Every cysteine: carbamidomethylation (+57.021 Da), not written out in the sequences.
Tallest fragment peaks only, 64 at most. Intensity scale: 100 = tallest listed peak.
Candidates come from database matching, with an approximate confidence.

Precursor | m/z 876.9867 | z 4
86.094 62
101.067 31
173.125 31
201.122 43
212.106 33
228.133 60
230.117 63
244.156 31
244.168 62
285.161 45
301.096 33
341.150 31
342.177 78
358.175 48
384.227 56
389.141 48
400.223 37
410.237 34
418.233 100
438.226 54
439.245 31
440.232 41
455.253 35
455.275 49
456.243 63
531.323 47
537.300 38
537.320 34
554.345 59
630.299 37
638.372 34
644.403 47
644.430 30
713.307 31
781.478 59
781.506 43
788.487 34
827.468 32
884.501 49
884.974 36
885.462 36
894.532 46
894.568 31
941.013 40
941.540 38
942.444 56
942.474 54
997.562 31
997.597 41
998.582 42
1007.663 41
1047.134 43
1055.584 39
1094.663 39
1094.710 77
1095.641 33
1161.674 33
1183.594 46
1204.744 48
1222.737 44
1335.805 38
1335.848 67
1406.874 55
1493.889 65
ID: AVGNIVTGDDIQTQVILNCSALQSLLHLLSSPK
Posterior probability: 0.99
Formula: C152H258N42O50S
Calculated monoisotopic mass: 3503.8658 Da
Error: +14.8 ppm
Share of listed intensity explained: 40%
Source protein: Importin subunit alpha-5 (KPNA1, P52294)
Position in protein: 319-351
Protein's organism: Homo sapiens
Neutral mass: 3503.918 Da
Peak identities:
86.094	imm L/I
228.133	b3
244.168	y2
342.177	b4
358.175	internal QTQ
384.227	internal VGNI
400.223	y4-H2O
418.233	y4
438.226	b5-NH3
455.253	b5
531.323	y5
537.300	b6-NH3
644.403	y6
827.468	y15^2
894.532	y8
941.013	y17^2
942.444	b10
997.562	y18^2
1094.663	y10
1183.594	b12
1222.737	y11
1335.805	y12
1493.889	y14

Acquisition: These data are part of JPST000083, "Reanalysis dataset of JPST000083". Biological source: Homo sapiens. Sample conditions: strain: 414C2 induced pluripotent stem cell line; material: cells. Peptides were generated by digestion with trypsin. Acquired on TripleTOF 5600.